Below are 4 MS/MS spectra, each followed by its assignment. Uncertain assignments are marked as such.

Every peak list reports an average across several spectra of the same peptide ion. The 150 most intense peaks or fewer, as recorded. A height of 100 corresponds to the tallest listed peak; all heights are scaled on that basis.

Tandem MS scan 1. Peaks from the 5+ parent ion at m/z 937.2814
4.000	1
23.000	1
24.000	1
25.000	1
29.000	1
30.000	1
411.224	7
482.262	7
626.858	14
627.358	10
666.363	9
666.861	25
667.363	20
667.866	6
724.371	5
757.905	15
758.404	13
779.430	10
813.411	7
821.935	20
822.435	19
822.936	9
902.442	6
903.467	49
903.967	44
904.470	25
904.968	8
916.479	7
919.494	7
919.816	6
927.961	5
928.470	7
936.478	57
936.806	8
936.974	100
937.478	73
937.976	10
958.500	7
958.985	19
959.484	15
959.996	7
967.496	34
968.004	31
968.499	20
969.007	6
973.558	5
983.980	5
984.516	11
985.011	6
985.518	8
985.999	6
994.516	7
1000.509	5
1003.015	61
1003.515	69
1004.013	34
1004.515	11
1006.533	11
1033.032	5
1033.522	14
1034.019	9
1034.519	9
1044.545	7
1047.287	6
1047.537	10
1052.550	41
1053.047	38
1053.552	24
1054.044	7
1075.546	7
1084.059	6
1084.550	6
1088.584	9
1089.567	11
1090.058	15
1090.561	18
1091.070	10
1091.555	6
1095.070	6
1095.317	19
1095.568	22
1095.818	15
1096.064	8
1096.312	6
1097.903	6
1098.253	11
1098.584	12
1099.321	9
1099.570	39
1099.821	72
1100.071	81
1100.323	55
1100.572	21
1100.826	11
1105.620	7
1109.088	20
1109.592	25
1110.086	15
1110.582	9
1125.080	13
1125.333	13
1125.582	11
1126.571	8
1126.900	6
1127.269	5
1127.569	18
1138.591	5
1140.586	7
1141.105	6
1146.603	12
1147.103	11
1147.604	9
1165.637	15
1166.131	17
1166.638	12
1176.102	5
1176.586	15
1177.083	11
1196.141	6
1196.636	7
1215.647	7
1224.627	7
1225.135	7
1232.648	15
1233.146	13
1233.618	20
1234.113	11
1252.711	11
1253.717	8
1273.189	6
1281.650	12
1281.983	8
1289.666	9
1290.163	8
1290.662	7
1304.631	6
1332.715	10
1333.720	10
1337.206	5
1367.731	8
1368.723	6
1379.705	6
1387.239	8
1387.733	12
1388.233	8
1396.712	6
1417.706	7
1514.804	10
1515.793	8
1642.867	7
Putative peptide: N(deam)ATPITNKFTNTSGFAN(deam)KTQDVLLVAQYQFDFGLRPSIAYTK, 0.35; else NATPITN(deam)KFTNTSGFAN(deam)KTQDVLLVAQYQFDFGLRPSIAYTK, 0.20; else N(deam)ATPITNKFTN(deam)TSGFANKTQDVLLVAQYQFDFGLRPSIAYTK, 0.15; else NATPITN(deam)KFTN(deam)TSGFANKTQDVLLVAQYQFDFGLRPSIAYTK, 0.10
Identified fragments under the best match:
411.224 → y3
482.262 → y4
626.858 → y11++
627.358 → y11++ isotope
757.905 → y13++
758.404 → y13++ isotope
779.430 → y7
813.411 → y14-NH3++
821.935 → y14++
822.435 → y14++ isotope
822.936 → y14++ 2nd isotope
903.467 → y15++
903.967 → y15++ isotope
904.470 → y15++ 2nd isotope
904.968 → y15++ 3rd isotope
958.500 → y16-H2O++
958.985 → y16-NH3++
959.484 → y16-NH3++ isotope
959.996 → y16-NH3++ 2nd isotope
967.496 → y16++
968.004 → y16++ isotope
968.499 → y16++ 2nd isotope
969.007 → y16++ 3rd isotope
994.516 → y17-NH3++
1003.015 → y17++
1003.515 → y17++ isotope
1004.013 → y17++ 2nd isotope
1004.515 → y17++ 3rd isotope
1052.550 → y18++
1053.047 → y18++ isotope
1053.552 → y18++ 2nd isotope
1054.044 → y18++ 3rd isotope
1089.567 → b10
1097.903 → y29+++
1098.253 → y29+++ isotope
1098.584 → y29+++ 2nd isotope
1100.071 → y19-H2O++
1100.572 → y19-H2O++ isotope
1109.088 → y19++
1109.592 → y19++ isotope
1110.086 → y19++ 2nd isotope
1110.582 → y19++ 3rd isotope
1165.637 → y20++
1166.131 → y20++ isotope
1166.638 → y20++ 2nd isotope
1224.627 → b23-H2O++
1225.135 → b23-H2O++ isotope
1233.618 → b23++
1234.113 → b23++ isotope
1252.711 → y11
1253.717 → y11 isotope
1281.650 → b24-NH3++
1304.631 → b12
1367.731 → y12
1368.723 → y12 isotope
1387.239 → y24++
1387.733 → y24++ isotope
1388.233 → y24++ 2nd isotope
1514.804 → y13
1515.793 → y13 isotope
1642.867 → y14

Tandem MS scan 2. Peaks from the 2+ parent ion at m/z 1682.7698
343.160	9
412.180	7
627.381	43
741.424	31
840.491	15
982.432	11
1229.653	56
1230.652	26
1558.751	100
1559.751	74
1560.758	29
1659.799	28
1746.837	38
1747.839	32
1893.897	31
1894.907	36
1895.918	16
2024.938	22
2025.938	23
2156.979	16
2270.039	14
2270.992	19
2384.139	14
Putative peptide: NDLSYAGNFLNMMFSTPCEPYEVNPILER, 0.90
Formula: C149H222N36O47S3; Theoretical neutral mass: 3363.5250 Da; Order taken from the database: N1-L3, S4-F9, N11-M12, P17-E19, P20-E22, P25-R29
Identified fragments:
343.160 → b3
412.180 → b4-H2O
627.381 → y5
741.424 → y6
840.491 → y7
982.432 → b9
1229.653 → y10
1230.652 → y10 isotope
1558.751 → y13
1559.751 → y13 isotope
1560.758 → y13 2nd isotope
1659.799 → y14
1746.837 → y15
1747.839 → y15 isotope
1893.897 → y16
1894.907 → y16 isotope
1895.918 → y16 2nd isotope
2024.938 → y17
2025.938 → y17 isotope
2270.039 → y19

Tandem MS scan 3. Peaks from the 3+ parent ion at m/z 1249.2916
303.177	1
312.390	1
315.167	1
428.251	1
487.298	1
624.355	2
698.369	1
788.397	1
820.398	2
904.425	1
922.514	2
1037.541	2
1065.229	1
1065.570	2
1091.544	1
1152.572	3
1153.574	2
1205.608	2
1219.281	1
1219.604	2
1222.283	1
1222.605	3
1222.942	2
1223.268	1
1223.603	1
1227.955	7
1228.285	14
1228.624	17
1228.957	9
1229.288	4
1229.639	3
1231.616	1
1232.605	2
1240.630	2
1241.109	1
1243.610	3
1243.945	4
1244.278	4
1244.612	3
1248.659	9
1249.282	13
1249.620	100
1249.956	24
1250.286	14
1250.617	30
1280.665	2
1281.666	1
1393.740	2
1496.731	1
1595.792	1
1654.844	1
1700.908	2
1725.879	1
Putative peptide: M(ox)YQDLIRNELNEAAETLANFLKDDANIHAIQR, 0.90
Formula: C161H257N47O54S; Theoretical neutral mass: 3744.8530 Da; Order taken from the database: M1-L17, N19-F20, A25-I27, A29-I30, Q31-R32
Identified fragments:
303.177 → y2
487.298 → y4
624.355 → y5
922.514 → y8
1037.541 → y9
1152.572 → y10
1153.574 → y10 isotope
1227.955 → precursor-CH4SO+++
1228.285 → precursor-CH4SO+++ isotope
1228.624 → b10-CH4SO
1229.639 → b10-CH4SO isotope
1243.610 → precursor-NH3+++
1243.945 → precursor-NH3+++ isotope
1244.278 → precursor-NH3+++ 2nd isotope
1244.612 → precursor-NH3+++ 3rd isotope
1249.282 → precursor+++
1280.665 → y11
1281.666 → y11 isotope
1393.740 → y12
1654.844 → y14
1725.879 → y15

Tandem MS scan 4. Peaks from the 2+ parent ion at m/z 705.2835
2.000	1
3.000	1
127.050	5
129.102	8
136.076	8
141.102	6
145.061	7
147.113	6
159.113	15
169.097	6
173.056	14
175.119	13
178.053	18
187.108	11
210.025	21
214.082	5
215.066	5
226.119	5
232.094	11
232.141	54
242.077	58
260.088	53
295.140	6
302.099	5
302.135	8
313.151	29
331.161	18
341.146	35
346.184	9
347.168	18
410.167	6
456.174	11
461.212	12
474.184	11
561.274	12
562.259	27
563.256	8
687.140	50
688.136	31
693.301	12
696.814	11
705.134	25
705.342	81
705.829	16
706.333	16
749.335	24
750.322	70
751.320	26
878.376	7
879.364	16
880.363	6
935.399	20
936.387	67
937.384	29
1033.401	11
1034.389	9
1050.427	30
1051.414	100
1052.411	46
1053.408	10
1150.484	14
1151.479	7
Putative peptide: N(deam)GSVDGEGMTNN(deam)GR, 0.95
Formula: C52H84N18O26S; Theoretical neutral mass: 1408.5525 Da; Order taken from the database: N1-G2
Identified fragments:
145.061 → a2
159.113 → internal-SV-CO
169.097 → internal-SV-H2O
173.056 → b2
175.119 → y1
187.108 → internal-SV
232.094 → a3
232.141 → y2
242.077 → b3-H2O
260.088 → b3
302.099 → internal-DGE
302.135 → internal-SVD
341.146 → b4-H2O
347.168 → y3
456.174 → b5-H2O
461.212 → y4
474.184 → b5
562.259 → y5
563.256 → y5 isotope
693.301 → y6
750.322 → y7
751.320 → y7 isotope
879.364 → y8
880.363 → y8 isotope
936.387 → y9
937.384 → y9 isotope
1033.401 → y10-H2O
1034.389 → y10-NH3
1051.414 → y10
1052.411 → y10 isotope
1053.408 → y10 2nd isotope
1150.484 → y11
1151.479 → y11 isotope

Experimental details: The analysed material came from Escherichia coli. Fragmentation was done with HCD.